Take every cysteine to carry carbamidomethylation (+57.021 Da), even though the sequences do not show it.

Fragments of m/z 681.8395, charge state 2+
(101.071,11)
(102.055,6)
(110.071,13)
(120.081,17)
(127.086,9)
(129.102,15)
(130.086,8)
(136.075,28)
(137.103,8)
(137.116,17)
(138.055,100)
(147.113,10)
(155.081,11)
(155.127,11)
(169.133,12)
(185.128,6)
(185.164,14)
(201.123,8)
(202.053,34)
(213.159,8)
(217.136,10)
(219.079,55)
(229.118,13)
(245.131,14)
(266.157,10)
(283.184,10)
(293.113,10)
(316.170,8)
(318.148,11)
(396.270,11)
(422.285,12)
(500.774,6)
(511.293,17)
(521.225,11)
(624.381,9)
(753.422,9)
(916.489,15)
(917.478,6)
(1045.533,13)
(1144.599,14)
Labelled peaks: 101.071 [imm(Q)]; 102.055 [imm(E)]; 136.075 [imm(Y)]; 137.116 [y1-H2O]; 155.081 [b2-CH4SO]; 155.127 [y1]; 219.079 [b2]; 266.157 [y2-NH3]; 283.184 [y2]; 318.148 [b3]; 396.270 [y3]; 511.293 [y4]; 521.225 [internal VEYE]; 624.381 [y5]; 753.422 [y6]; 916.489 [y7]; 1045.533 [y8]; 1144.599 [y9]
Likeliest peptide: AM(+15.99)VEYEIDLQK(+8.01)
Estimated confidence: firm, 99%
Modified residues: oxidation on M2 and a heavy SILAC label on K11
Calculated monoisotopic mass: 1361.6628 Da
Bonds covered: 9 of 10
Source protein: Poly [ADP-ribose] polymerase 1 (PARP1, P09874)
Order taken from the database: A1-M2

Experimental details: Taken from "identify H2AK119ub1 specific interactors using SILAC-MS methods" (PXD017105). Organism of origin: Homo sapiens. Sample conditions: strain: HEK293T; material: nuclear extract pull-down; extract: mononucleosome pull-down, in-gel digest; bait: H2AK119ub1 mononucleosome and unmodified H2A mononucleosome mixed. enzyme=trypsin. Instrument = Q Exactive; fragmentation = HCD.